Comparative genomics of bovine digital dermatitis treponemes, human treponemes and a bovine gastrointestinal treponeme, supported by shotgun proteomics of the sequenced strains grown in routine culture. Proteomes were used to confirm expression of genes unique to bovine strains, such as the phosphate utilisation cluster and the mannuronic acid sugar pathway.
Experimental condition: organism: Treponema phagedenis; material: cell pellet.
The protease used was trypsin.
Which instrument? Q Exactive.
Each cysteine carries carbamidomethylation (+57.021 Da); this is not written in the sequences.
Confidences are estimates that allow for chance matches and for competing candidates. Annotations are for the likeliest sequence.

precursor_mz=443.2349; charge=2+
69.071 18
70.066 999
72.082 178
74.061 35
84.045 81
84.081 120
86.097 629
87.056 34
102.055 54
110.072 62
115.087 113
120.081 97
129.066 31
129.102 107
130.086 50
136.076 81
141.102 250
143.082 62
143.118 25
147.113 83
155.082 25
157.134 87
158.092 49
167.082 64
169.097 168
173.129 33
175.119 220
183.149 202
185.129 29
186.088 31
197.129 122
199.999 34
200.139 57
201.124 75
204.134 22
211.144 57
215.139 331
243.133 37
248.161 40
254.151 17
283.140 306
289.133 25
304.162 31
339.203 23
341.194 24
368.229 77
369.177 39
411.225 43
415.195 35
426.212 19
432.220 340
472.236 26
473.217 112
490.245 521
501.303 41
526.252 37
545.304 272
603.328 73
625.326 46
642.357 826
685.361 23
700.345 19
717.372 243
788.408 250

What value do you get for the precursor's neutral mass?
Computed: 884.455 Da. Method: (m/z − 1.00728) × 2.

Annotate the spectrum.
mz,ion
70.066,imm(P)
86.097,imm(L/I)
490.245,y4
283.140,b3
141.102,a2
788.408,y7
717.372,y6
175.119,y1
183.149,internal-IP-CO
169.097,b2
473.217,y4-NH3
603.328,y5
211.144,internal-IP
158.092,y1-NH3
87.056,imm(N)
186.088,internal-AN
472.236,y4-H2O
289.133,y2-NH3
700.345,y6-NH3

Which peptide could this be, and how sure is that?
- PANIPSMR: very strong

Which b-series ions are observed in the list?
b2 and b3.

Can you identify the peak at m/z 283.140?
At m/z 283.140: b3, corresponding to the first 3 residues (PAN), charge 1+.

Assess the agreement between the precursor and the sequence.
Error +1.6 ppm vs. calculated m/z 443.2342.

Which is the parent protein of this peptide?
Small ribosomal subunit protein uS4 (rpsD, A0A0B7GZT0, Treponema phagedenis), residues 128 to 135 (not unique: other genes encoding it, 1).